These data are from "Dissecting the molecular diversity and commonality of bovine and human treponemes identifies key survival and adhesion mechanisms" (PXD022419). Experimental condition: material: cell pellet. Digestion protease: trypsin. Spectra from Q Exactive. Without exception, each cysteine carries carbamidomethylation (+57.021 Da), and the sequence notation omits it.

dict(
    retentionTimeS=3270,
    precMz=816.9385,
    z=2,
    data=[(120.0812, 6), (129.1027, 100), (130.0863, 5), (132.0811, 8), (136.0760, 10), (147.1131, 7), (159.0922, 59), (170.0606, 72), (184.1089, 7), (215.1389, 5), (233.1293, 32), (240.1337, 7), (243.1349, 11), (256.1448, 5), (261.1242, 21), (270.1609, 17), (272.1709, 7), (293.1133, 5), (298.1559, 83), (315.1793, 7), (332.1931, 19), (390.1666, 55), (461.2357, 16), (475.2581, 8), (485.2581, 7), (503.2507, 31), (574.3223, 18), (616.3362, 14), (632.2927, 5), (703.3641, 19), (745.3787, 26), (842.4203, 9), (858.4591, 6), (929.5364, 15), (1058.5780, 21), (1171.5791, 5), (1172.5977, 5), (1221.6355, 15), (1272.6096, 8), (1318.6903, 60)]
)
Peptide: WKPYEIIEIEGQK
Confidence: 99%
Mods: none
Formula: C77H117N17O22
Theoretical neutral mass: 1631.8559 Da
Precursor error: +4.0 ppm
Intensity explained: 79%
From protein: NAD nucleotidase (nadN, A0AAE6ISJ6)
Residues the ladder does not order: W1-K2, G11-Q12
Peak identities: 147.1131 (y1+ +K) | 332.1931 (y3+ +GQ) | 461.2357 (y4+ +E) | 574.3223 (y5+ +I) | 703.3641 (y6+ +E) | 929.5364 (y8+ +II) | 1058.5780 (y9+ +E) | 1221.6355 (y10+ +Y) | 1318.6903 (y11+ +P) | 315.1793 (b2+ +WK) | 129.1027 (y1-H2O+) | 130.0863 (y1-NH3+) | 298.1559 (b2-NH3+) | 215.1389 (int(EI-CO)) | 233.1293 (int(PY-CO)) | 243.1349 (int(EI)) | 261.1242 (int(PY)) | 293.1133 (int(YE)) | 390.1666 (int(PYE)) | 485.2581 (int(EIIE)) | 503.2507 (int(PYEI)) | 616.3362 (int(PYEII)) | 745.3787 (int(PYEIIE)) | 136.0760 (imm Y) | 159.0922 (imm W)